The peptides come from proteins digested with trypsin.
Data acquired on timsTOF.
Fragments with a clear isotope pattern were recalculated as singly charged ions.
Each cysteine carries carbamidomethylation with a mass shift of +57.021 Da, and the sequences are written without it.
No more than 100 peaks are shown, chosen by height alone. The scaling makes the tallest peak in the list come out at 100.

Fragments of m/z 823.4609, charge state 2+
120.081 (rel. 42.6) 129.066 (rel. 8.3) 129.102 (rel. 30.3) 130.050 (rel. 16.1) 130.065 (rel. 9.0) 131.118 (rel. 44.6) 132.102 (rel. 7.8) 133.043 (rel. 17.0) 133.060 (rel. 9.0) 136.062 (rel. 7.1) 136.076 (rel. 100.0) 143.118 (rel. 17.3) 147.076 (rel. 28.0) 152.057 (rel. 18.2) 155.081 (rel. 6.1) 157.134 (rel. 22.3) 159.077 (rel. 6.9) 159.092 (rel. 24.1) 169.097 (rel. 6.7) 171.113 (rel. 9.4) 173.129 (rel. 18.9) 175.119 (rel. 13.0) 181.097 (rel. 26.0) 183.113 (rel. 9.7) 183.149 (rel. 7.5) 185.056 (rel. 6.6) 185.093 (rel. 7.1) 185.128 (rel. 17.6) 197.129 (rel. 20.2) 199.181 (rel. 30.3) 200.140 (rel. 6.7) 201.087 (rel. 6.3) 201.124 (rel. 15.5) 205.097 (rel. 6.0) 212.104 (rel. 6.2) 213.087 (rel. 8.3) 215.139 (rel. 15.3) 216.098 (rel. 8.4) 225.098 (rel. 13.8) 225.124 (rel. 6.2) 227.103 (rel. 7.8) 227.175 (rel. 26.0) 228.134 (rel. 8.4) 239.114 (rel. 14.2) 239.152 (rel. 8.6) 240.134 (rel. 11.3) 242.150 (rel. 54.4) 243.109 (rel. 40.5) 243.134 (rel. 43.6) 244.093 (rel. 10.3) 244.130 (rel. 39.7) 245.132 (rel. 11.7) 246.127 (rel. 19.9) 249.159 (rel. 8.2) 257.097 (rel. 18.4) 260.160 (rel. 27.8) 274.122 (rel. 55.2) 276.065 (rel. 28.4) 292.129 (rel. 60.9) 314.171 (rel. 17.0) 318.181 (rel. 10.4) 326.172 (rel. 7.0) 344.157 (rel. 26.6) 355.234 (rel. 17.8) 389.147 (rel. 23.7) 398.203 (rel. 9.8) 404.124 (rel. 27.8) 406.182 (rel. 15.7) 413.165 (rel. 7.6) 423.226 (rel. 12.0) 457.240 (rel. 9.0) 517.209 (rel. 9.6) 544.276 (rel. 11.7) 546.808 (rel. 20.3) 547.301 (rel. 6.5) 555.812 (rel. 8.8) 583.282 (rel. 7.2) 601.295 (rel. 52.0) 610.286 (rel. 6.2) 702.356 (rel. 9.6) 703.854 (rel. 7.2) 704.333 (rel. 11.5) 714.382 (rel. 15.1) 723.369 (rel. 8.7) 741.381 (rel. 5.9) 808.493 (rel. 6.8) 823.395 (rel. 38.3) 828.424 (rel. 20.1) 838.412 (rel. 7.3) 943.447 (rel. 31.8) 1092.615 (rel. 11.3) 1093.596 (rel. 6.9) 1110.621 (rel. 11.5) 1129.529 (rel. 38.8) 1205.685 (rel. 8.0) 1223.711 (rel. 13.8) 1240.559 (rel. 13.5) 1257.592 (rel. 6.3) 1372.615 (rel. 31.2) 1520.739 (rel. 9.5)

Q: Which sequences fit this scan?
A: LLQKPLDSQSIYQL, 0.99

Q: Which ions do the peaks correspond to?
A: 136.076 = imm. Y, 242.150 = y2-H2O, 243.134 = y2-NH3, 199.181 = a2, 260.160 = y2, 227.175 = b2, 546.808 = b10-H2O++, 355.234 = b3, 1223.711 = b11, 423.226 = y3, 1110.621 = b10, 1092.615 = b10-H2O, 555.812 = b10++, 1205.685 = b11-H2O, 132.102 = y1, 326.172 = int PLD, 1093.596 = b10-NH3, 808.493 = b7, 547.301 = b10-NH3++

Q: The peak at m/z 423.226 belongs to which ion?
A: The peak at m/z 423.226 is y3: the last 3 residues (YQL), charge 1+.

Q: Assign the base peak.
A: m/z 136.076, ion imm. Y, the immonium ion of tyrosine.

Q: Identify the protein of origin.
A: Secretogranin-2 (Scg2, Q03517), residues 340 to 353.

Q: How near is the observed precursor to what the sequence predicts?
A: By calculation the m/z is 823.4616, which means an error of -0.9 ppm.